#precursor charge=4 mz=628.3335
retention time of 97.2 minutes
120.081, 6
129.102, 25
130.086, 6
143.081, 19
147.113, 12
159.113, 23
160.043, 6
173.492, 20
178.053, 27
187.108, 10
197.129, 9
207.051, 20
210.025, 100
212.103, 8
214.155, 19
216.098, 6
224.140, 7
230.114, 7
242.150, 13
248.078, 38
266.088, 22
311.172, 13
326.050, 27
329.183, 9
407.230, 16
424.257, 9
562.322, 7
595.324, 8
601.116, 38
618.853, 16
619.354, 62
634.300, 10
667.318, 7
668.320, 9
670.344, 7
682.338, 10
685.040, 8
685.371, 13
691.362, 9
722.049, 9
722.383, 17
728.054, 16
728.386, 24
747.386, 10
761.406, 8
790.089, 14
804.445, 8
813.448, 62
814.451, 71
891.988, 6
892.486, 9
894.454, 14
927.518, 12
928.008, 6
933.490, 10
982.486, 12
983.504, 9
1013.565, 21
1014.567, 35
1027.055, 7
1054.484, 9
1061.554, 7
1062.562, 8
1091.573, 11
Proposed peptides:
* AASVEAQAHTELLKQELESSQLK - 99%
Modified residues: none
Calculated mass: 2509.3024 Da
Share of listed intensity explained: 32%
Cleavages seen: 13 of 22
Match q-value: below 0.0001
Source protein: Golgb1 protein (Golgb1, B2RWW2)
Organism: Mus musculus
Order taken from the database: A6-Q7, H9-L13, S19-L22
Labelled peaks:
  147.113 y1
  562.322 y5
  691.362 y6
  804.445 y7
  933.490 y8
  1061.554 y9
  595.324 y10²⁺
  891.988 y15²⁺
  927.518 y16²⁺
  1027.055 y18²⁺
  685.040 y18³⁺
  1091.573 y19²⁺
  728.054 y19³⁺
  790.089 y21³⁺
  143.081 b2
  230.114 b3
  329.183 b4
  129.102 y1-H2O
  130.086 y1-NH3
  814.451 y14-H2O²⁺
  212.103 b3-H2O
  311.172 b4-H2O
  685.371 y18³⁺ isotope
  728.386 y19³⁺ isotope
  892.486 y15²⁺ isotope
  1062.562 y9 isotope

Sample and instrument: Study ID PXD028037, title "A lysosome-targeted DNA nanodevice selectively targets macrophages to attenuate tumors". This sample is of Mus musculus origin. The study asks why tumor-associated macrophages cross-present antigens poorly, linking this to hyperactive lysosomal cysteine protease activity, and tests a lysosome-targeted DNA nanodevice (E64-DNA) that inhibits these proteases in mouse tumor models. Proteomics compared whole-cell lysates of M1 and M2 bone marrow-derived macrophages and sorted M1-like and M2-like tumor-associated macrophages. Protease: trypsin. Fragmentation: HCD; instrument: Orbitrap Fusion Lumos.